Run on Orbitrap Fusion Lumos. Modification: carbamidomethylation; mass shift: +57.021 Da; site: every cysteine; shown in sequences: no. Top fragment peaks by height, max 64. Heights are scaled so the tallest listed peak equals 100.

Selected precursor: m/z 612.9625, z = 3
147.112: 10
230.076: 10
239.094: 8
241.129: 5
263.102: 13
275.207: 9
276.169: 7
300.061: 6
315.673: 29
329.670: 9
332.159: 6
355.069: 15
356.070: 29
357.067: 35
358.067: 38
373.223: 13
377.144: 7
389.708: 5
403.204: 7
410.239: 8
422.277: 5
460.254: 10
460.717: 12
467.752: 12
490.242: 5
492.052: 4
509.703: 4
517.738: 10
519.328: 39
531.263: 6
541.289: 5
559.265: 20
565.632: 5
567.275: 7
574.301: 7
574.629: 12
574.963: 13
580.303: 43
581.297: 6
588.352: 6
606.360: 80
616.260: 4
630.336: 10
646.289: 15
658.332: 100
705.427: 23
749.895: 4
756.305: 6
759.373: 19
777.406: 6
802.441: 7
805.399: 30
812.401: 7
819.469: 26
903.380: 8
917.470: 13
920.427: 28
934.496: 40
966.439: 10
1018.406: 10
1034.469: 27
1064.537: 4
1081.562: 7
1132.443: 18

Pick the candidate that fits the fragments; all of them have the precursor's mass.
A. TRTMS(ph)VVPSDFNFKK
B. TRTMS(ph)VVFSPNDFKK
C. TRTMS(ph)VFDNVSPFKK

It is C, TRTMS(ph)VFDNVSPFKK.

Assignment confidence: 0.85
Lower-ranked matches: T(ph)RTMSVFDNVSPFKK (prob. 0.10)
Assigned peaks (first sequence):
y1	147.11
internal-DN	230.08
b2-NH3	241.13
internal-FD	263.10
y2	275.21
internal-FK	276.17
b6-H3PO4²⁺	329.67
internal-SPF	332.16
internal-PFK	373.22
internal-FDN	377.14
b7-H3PO4²⁺	403.20
y7²⁺	410.24
y3	422.28
internal-SPFK	460.25
b8-H3PO4²⁺	460.72
y8²⁺	467.75
b4	490.24
b8²⁺	509.70
b9-H3PO4²⁺	517.74
y4	519.33
y9²⁺	541.29
b5-H3PO4	559.27
b10-H3PO4²⁺	567.28
parent-H3PO4³⁺	580.30
y5-H2O	588.35
y5	606.36
b10²⁺	616.26
b6-H3PO4	658.33
y6	705.43
b6	756.31
y7-NH3	802.44
b7-H3PO4	805.40
y7	819.47
b7	903.38
y8-NH3	917.47
b8-H3PO4	920.43
y8	934.50
b8	1018.41
b9-H3PO4	1034.47
y9-NH3	1064.54
y9	1081.56
b9	1132.44